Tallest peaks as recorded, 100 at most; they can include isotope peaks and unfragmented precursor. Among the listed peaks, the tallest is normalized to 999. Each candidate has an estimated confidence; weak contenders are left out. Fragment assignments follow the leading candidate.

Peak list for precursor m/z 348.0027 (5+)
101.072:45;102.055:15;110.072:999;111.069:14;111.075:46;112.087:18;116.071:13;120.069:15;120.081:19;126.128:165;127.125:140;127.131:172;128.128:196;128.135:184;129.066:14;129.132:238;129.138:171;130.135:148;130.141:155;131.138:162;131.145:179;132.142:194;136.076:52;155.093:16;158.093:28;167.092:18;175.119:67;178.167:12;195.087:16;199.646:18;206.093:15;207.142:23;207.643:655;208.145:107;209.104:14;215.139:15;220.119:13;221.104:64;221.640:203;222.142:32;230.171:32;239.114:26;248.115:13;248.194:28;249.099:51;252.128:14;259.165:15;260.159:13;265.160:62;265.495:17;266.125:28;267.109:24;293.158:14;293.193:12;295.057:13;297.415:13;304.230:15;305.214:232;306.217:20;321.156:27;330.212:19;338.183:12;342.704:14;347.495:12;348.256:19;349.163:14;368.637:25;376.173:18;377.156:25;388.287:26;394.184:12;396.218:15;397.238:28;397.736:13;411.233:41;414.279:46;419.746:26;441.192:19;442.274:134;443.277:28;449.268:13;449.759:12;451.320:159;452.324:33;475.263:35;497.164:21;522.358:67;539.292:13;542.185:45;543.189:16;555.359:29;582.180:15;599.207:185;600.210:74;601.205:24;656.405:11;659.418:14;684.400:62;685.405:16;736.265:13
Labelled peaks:
m/z 101.07: Q immonium
m/z 102.06: E immonium
m/z 110.07: H immonium
m/z 111.08: H immonium isotope
m/z 126.13: tag reporter
m/z 127.13: tag reporter
m/z 127.13: tag reporter
m/z 128.13: tag reporter
m/z 128.14: tag reporter
m/z 129.13: tag reporter
m/z 129.14: tag reporter
m/z 130.14: tag reporter
m/z 130.14: tag reporter
m/z 131.14: tag reporter
m/z 131.15: tag reporter
m/z 132.14: tag reporter
m/z 209.10: HA internal
m/z 221.64: b1++
m/z 222.14: b1++ isotope
m/z 239.11: EH-CO internal
m/z 249.10: EH-H2O internal
m/z 266.13: HQ internal
m/z 267.11: EH internal
m/z 305.21: cleaved tag
m/z 306.22: cleaved tag isotope
m/z 330.21: y3++
m/z 342.70: b3++
m/z 394.18: HQQ internal
m/z 411.23: b4++
m/z 414.28: a1
m/z 442.27: b1
m/z 443.28: b1 isotope
m/z 449.76: y5-NH3++
m/z 451.32: y1
m/z 452.32: y1 isotope
m/z 475.26: b5++
m/z 522.36: y2
m/z 539.29: b6++
m/z 555.36: b2
m/z 656.41: a3
m/z 659.42: y3
m/z 684.40: b3
m/z 685.41: b3 isotope
Suggested sequence: [+304.2071]-HLEHQQHAK[+304.2071] (prob. 99%)
Calculated mass: 1734.9775 Da | Mass error: -0.2 ppm | Backbone bonds with an ion: 8 of 8 | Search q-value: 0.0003 | Protein match: AT4g30010/F6G3_40 (At4g30010, Q9SZV4) | Residues: 77-85 | Protein's organism: Arabidopsis thaliana | Measured neutral mass: 1734.977 Da

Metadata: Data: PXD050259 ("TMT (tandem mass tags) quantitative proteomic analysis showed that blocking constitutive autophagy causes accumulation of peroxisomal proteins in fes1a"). The material is from Arabidopsis thaliana. Enzyme used for proteolysis: trypsin. Acquisition details: instrument Q Exactive HF, fragmentation HCD.